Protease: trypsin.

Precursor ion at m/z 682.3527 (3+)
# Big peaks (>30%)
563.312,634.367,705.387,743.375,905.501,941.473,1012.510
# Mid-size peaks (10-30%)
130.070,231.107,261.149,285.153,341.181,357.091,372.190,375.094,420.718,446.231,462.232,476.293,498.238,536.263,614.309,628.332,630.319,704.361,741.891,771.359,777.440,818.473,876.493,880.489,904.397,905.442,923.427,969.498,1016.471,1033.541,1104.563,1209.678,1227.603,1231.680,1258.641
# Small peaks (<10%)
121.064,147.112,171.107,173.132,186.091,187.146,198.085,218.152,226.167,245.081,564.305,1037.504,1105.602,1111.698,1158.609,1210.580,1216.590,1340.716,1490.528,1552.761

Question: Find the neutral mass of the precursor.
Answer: With 1.00728 as the proton mass, (m/z − 1.00728) × 3 = 2044.036 Da.

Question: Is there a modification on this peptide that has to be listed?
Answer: No modifications to list.

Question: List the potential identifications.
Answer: LRETQDPTAQSLAASLSTR
Reliability: 99%

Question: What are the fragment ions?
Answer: 130.070 (y2-NH3++), 372.190 (b6++), 420.718 (b7++), 462.232 (b8-H2O++), 476.293 (y4), 498.238 (b9-NH3++), 563.312 (y5), 614.309 (b11++), 628.332 (b5), 634.367 (y6), 705.387 (y7), 741.891 (b14++), 743.375 (b6), 818.473 (y8), 905.501 (y9), 923.427 (b8-H2O), 941.473 (b8), 1012.510 (b9), 1033.541 (y10), 1104.563 (y11), 1210.580 (b11-NH3), 1227.603 (b11), 1340.716 (b12), 1552.761 (b15-NH3)

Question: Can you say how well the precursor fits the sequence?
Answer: Referenced to the computed m/z of 682.3589, the error is -9.1 ppm.

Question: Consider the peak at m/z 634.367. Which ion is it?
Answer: The signal at m/z 634.367 corresponds to y6, namely the last 6 residues (ASLSTR), charge 1+.

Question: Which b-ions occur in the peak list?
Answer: b5, b6, b7, b8, b9, b11, b12 and b14.